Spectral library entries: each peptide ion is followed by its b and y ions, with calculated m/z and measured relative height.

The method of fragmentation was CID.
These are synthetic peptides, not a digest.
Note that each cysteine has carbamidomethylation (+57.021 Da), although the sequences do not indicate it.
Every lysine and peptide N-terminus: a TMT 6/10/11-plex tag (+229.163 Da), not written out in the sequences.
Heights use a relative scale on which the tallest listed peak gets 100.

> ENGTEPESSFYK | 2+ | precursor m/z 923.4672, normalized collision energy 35
359.213	8	b1
376.276	12	y1
473.256	8	b2
530.277	6	b3
539.339	13	y2
631.325	15	b4
686.407	9	y3
687.343	2	y10++
744.364	1	y11++
760.367	68	b5
773.440	11	y4
857.420	2	b6
860.472	28	y5
986.463	16	b7
989.514	2	y6
1073.495	6	b8
1086.567	100	y7
1160.527	4	b9
1215.609	10	y8
1307.595	7	b10
1316.657	4	y9
1373.679	8	y10
1470.659	10	b11
1487.722	9	y11

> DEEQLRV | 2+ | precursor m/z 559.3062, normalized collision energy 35
258.169	3	y4++
274.187	4	y2
345.197	36	b1
387.271	9	y3
474.240	36	b2
500.767	100	b6++
515.330	56	y4
603.282	51	b3
644.373	29	y5
731.341	58	b4
773.415	36	y6
844.425	32	b5

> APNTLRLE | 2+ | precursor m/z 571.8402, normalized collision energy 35
261.145	4	y2
301.207	34	b1
417.246	2	y3
421.740	1	y7++
441.772	100	b6++
498.314	12	b7++
512.303	7	b3
530.330	4	y4
613.351	19	b4
631.377	3	y5
726.435	13	b5
745.420	2	y6
842.473	67	y7

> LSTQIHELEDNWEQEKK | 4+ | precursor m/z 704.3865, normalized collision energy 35
343.254	2	b1
367.270	6	y2++
376.276	11	y1
455.271	36	b6++
495.821	13	y4++
519.793	68	b7++
531.334	4	b3
560.342	13	y5++
576.335	28	b8++
640.856	13	b9++
653.382	17	y6++
659.393	32	b4
681.690	34	y12+++
698.370	6	b10++
710.403	15	y7++
719.384	6	y13+++
733.534	9	y2
755.391	11	b11++
762.071	11	y14+++
767.917	38	y8++
772.477	51	b5
813.757	4	b16+++
824.764	6	y16+++
832.438	53	y9++
848.431	6	b12++
862.576	6	y3
888.980	100	y10++
909.536	6	b6
912.952	6	b13++
953.502	81	y11++
976.981	28	b14++
1022.031	21	y12++

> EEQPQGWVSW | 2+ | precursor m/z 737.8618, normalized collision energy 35
292.129	63	y2
359.213	8	b1
391.198	31	y3
488.255	12	b2
577.277	12	y4
616.314	94	b3
634.298	27	y5
713.367	8	b4
762.357	4	y6
841.425	40	b5
859.410	60	y7
898.447	29	b6
987.468	6	y8
1084.526	85	b7
1116.511	6	y9
1183.594	100	b8
1270.627	10	b9